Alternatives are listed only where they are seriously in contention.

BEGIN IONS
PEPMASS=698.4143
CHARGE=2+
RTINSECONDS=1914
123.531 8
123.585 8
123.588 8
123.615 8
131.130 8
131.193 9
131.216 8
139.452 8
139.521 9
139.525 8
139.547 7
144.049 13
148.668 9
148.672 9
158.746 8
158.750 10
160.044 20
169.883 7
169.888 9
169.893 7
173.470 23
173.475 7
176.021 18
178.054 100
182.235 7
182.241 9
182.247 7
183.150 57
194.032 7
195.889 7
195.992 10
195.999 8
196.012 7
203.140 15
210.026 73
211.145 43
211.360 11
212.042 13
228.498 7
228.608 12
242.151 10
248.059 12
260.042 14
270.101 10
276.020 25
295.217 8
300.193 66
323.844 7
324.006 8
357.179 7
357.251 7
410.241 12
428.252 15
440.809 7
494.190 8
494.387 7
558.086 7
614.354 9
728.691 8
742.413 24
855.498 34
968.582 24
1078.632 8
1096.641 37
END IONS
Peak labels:
y2 203.140
y3 300.193
y4 428.252
b6 614.354
b7 742.413
b8 855.498
b9 968.582
b10 1096.641
y4-H2O 410.241
b10-H2O 1078.632
Possible peptides:
1. DKVSLAQLIQPIA, 0.99
Monoisotopic mass: 1394.8133 Da | Precursor error: +0.5 ppm | Backbone bonds with an ion: 6 of 12 | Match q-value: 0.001 | Protein match: Threonine synthase (KsCSTR_15440, Q1Q1K9) | Protein's organism: Kuenenia stuttgartiensis | Specificity: one end was not made by the enzyme

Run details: The analysed material came from Candidatus Kuenenia stuttgartensis. Experimental condition: run type: fraction series; strain: CSTR1; material: cell extract; extract: size exclusion fraction F17 (0.5 mL); fraction: F17. Digestion of the proteins employed trypsin. Fragment spectra were generated by HCD and measured on Orbitrap Fusion.